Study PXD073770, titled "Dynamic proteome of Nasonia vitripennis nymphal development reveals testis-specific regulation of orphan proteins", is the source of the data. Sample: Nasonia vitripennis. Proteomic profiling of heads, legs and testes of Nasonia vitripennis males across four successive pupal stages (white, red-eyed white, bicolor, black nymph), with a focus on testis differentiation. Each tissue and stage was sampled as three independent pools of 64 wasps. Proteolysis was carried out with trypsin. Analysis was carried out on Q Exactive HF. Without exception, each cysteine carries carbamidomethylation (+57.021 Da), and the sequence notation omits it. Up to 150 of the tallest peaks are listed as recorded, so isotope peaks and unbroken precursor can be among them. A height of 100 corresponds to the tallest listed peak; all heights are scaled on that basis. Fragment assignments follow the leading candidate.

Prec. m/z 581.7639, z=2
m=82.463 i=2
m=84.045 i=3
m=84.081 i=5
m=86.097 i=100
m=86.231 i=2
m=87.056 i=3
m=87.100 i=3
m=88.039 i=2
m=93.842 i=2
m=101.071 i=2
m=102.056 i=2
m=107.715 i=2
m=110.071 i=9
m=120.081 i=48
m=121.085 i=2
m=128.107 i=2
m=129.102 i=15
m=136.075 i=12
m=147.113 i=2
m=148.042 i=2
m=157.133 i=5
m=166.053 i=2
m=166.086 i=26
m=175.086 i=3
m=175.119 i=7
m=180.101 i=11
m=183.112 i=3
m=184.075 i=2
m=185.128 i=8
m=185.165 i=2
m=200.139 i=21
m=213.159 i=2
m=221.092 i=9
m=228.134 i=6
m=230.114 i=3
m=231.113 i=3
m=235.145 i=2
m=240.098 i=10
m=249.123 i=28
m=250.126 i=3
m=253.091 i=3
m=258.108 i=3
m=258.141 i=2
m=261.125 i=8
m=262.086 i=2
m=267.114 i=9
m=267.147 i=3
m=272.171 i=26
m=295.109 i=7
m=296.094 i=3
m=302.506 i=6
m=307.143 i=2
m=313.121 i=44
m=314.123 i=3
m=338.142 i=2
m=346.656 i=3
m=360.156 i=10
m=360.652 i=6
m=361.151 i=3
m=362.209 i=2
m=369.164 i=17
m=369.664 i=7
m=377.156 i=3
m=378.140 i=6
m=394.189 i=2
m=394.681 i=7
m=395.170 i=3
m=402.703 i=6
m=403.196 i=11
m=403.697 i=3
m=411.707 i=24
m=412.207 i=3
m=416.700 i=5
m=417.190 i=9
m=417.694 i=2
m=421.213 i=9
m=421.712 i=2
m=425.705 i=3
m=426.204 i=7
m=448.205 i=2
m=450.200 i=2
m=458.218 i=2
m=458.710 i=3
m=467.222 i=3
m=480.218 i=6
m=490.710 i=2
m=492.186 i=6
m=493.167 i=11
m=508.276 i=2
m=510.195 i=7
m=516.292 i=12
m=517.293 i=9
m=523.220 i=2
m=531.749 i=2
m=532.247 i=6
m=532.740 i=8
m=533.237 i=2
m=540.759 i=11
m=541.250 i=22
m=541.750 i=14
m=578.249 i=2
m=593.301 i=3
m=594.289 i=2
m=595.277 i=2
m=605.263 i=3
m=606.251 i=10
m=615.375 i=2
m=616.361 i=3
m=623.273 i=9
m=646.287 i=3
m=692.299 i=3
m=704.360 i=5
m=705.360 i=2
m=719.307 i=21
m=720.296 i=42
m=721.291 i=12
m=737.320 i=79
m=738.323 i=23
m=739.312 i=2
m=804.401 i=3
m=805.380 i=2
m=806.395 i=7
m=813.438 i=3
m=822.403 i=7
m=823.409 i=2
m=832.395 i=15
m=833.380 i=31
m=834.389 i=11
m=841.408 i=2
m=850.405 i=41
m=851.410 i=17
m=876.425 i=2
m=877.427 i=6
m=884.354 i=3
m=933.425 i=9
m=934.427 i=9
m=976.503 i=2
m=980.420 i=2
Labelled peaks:
84.045	imm. E-H2O
86.097	imm. L/I
87.056	imm. N
87.100	imm. L/I isotope
88.039	imm. D
101.071	a1
102.056	imm. E
110.071	imm. H
120.081	imm. F
121.085	imm. F isotope
166.086	y1
200.139	int. LN-CO
228.134	int. LN
230.114	a2
240.098	b2-H2O
249.123	y2-CH4SO
250.126	y2-CH4SO isotope
253.091	int. HD
258.108	b2
261.125	int. IM[+15.9949]
295.109	y2-H2O
313.121	y2
314.123	y2 isotope
360.156	b6-H2O^2+
360.652	b6-NH3^2+
361.151	b6-NH3^2+ isotope
362.209	y3-CH4SO
369.164	b6^2+
369.664	b6^2+ isotope
377.156	b3-H2O
378.140	b3-NH3
395.170	b3
416.700	b7-H2O^2+
417.190	b7-NH3^2+
417.694	b7-NH3^2+ isotope
425.705	b7^2+
426.204	y3
480.218	int. HDLN
490.710	b8-NH3^2+
492.186	b4-H2O
493.167	b4-NH3
510.195	b4
523.220	y4-NH3
605.263	b5-H2O
606.251	b5-NH3
623.273	b5
704.360	y6-CH4SO
705.360	y6-CH4SO isotope
719.307	b6-H2O
720.296	b6-NH3
737.320	b6
738.323	b6 isotope
822.403	a7
823.409	a7 isotope
832.395	b7-H2O
833.380	b7-NH3
834.389	b7-NH3 isotope
850.405	b7
851.410	b7 isotope
980.420	b8-NH3
Top candidate: QEHDLNIM[+15.9949]F
P(correct): 99%
Mods: oxidation on M8
Monoisotopic mass: 1161.5125 Da
Error: +0.7 ppm
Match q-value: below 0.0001